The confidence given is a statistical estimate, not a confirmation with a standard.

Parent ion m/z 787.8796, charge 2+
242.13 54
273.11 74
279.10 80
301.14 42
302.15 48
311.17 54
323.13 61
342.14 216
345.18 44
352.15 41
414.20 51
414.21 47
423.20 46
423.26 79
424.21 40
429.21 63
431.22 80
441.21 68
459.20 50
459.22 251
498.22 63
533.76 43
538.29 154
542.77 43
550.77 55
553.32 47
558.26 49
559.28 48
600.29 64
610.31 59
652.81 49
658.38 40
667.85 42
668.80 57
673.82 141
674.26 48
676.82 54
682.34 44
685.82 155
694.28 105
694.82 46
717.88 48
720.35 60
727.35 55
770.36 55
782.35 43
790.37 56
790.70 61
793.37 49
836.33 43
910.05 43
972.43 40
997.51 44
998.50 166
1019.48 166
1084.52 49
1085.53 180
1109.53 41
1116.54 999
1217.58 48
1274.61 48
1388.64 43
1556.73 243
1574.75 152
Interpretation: SVNGTPGNFYDYLK, very high
Chemical formula: C72H103N17O23; Calculated mass: 1573.7413 Da; Error: +2.1 ppm; Share of listed intensity explained: 45%; Bond coverage: 8 of 13; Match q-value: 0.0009; Protein: Quinol:cytochrome c oxidoreductase iron-sulfur protein (SAMN05444388_101280, A0A1M5G6W1); Protein's organism: Flavobacterium johnsoniae; Precursor neutral mass: 1573.745 Da; Termini: one end was not made by the enzyme; Order not fixed by the main ion series: S1-V2, G7-N8, F9-Y10, Y12-K14
Marked peaks:
242.13 54 ?
273.11 74 ?
279.10 80 ?
301.14 42 ?
302.15 48 ?
311.17 54 ?
323.13 61 ?
342.14 216 ?
345.18 44 ?
352.15 41 ?
414.20 51 ?
414.21 47 ?
423.20 46 ?
423.26 79 y3
424.21 40 ?
429.21 63 ?
431.22 80 a5
441.21 68 b5-H2O
459.20 50 ?
459.22 251 b5
498.22 63 ?
533.76 43 ?
538.29 154 y4
542.77 43 ?
550.77 55 ?
553.32 47 ?
558.26 49 ?
559.28 48 ?
600.29 64 y10-H2O++
610.31 59 ?
652.81 49 ?
658.38 40 ?
667.85 42 ?
668.80 57 ?
673.82 141 ?
674.26 48 ?
676.82 54 ?
682.34 44 ?
685.82 155 y12-H2O++
694.28 105 PGNFYD internal
694.82 46 y12++
717.88 48 ?
720.35 60 ?
727.35 55 b8
770.36 55 ?
782.35 43 ?
790.37 56 ?
790.70 61 ?
793.37 49 ?
836.33 43 ?
910.05 43 ?
972.43 40 ?
997.51 44 ?
998.50 166 ?
1019.48 166 y8
1084.52 49 ?
1085.53 180 ?
1109.53 41 ?
1116.54 999 y9
1217.58 48 y10
1274.61 48 y11
1388.64 43 y12
1556.73 243 ?
1574.75 152 prec

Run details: Sample organism: Flavobacterium johnsoniae. Cleavage enzyme: trypsin. The mass spectrometer used for acquisition was timsTOF Pro.